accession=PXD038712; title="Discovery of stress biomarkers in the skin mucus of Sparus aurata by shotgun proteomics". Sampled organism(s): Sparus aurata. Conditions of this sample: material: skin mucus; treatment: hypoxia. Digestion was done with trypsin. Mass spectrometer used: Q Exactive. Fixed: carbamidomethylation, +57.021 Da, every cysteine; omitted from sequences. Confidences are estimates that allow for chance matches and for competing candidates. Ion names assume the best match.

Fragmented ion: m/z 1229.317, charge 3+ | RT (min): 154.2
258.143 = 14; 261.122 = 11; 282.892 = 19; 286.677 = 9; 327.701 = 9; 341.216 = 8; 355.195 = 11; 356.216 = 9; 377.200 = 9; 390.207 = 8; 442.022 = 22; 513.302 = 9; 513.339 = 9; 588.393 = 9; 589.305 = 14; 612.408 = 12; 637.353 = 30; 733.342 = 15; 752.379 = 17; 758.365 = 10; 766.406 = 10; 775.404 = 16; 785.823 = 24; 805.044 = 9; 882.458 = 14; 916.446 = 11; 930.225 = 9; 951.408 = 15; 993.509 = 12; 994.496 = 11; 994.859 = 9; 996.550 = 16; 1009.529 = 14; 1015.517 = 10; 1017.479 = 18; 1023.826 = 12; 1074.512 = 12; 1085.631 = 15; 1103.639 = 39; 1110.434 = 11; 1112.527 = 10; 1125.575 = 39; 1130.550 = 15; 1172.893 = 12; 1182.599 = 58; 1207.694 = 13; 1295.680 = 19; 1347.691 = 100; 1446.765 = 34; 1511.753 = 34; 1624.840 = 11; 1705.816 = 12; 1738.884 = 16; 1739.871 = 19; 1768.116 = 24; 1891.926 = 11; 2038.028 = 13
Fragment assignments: 258.143 is y2-H2O+ | 341.216 is internal-LNL | 377.200 is y3+ | 513.339 is b5+ | 612.408 is b6+ | 637.353 is y5+ | 752.379 is y6+ | 1085.631 is b11-H2O+ | 1103.639 is b11+ | 1125.575 is y9+ | 1182.599 is y10+ | 1295.680 is y11+ | 1511.753 is y13+ | 1624.840 is y14+ | 1738.884 is y15+ | 2038.028 is y18+
Best candidate: KLTGLVAATFTPFTAEGELNLSEIGPYIDFLTEK (0.90)
Mods: none | Elemental formula: C171H265N37O53 | Share of listed intensity explained: 35% | Bonds covered: 13 of 33 | From protein: N-acetylneuraminate lyase (npl, A0A671X4G8) | Residues: 11-44 | Order not shown by the fragments: K1-L5, A7-T11, P12-E16, G17-L19, S22-E23, P26-I28, F30-L31, T32-K34